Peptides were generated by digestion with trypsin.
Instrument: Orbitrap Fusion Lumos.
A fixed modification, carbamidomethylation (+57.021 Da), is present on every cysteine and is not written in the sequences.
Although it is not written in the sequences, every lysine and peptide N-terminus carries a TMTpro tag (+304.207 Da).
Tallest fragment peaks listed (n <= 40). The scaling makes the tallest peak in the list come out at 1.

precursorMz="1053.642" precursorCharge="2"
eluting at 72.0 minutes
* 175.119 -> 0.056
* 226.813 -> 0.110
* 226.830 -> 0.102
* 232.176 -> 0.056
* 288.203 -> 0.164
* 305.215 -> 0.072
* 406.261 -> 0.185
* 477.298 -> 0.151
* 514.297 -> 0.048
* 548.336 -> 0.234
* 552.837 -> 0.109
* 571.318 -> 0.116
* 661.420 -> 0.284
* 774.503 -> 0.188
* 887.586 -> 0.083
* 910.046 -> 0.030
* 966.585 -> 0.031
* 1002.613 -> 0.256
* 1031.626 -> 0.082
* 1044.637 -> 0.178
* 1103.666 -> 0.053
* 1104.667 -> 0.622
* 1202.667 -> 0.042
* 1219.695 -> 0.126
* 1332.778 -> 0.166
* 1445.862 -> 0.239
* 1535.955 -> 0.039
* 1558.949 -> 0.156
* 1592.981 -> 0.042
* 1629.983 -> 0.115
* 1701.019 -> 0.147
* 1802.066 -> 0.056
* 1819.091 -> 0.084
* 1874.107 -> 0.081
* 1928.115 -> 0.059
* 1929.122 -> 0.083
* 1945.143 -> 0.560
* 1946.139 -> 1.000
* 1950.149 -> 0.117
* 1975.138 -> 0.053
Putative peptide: TAAILLDTKGPEIR
Match confidence: 0.99
Mods: only the fixed ones
Bonds covered: 12 of 13
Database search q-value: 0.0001
Precursor neutral mass: 2105.269 Da
Order taken from the database: P11-E12
Assigned peaks: 175.119 = y1, 288.203 = y2, 514.297 = y4, 571.318 = y5, 1104.667 = y7, 552.837 = y7++, 1219.695 = y8, 1332.778 = y9, 1445.862 = y10, 1558.949 = y11, 1629.983 = y12, 1701.019 = y13, 406.261 = b1, 477.298 = b2, 548.336 = b3, 661.420 = b4, 774.503 = b5, 887.586 = b6, 1002.613 = b7, 1103.666 = b8, 1535.955 = b9, 1592.981 = b10, 1819.091 = b12, 910.046 = b12++, 966.585 = b13++, 1202.667 = y8-NH3, 1802.066 = b12-NH3, 1044.637 = precursor-H2O++, 305.215 = tag ion